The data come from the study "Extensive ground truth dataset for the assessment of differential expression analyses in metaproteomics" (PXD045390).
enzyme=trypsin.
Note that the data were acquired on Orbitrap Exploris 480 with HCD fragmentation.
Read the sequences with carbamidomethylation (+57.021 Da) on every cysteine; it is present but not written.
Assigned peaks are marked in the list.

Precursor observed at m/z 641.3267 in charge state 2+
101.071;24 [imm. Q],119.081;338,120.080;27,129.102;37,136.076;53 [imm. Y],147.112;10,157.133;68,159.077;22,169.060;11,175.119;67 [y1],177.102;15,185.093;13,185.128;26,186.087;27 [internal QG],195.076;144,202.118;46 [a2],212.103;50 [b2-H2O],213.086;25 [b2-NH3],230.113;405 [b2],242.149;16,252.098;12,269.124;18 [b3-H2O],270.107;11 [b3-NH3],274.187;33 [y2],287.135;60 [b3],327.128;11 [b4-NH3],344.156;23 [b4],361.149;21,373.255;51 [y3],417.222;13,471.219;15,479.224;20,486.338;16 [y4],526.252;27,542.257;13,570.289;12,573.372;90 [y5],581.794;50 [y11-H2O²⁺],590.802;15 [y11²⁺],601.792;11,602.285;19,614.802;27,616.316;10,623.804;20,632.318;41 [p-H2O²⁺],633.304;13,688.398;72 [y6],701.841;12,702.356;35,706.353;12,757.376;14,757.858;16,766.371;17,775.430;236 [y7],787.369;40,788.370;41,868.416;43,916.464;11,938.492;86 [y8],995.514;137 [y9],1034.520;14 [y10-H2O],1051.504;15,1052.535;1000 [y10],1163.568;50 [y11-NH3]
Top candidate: TQGGYSDSIVVR
ID confidence: 0.99
Modifications: none | Elemental formula: C54H88N16O20 | Calculated mass: 1280.6361 Da | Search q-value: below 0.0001 | Observed mass: 1280.639 Da | Order not shown by the fragments: none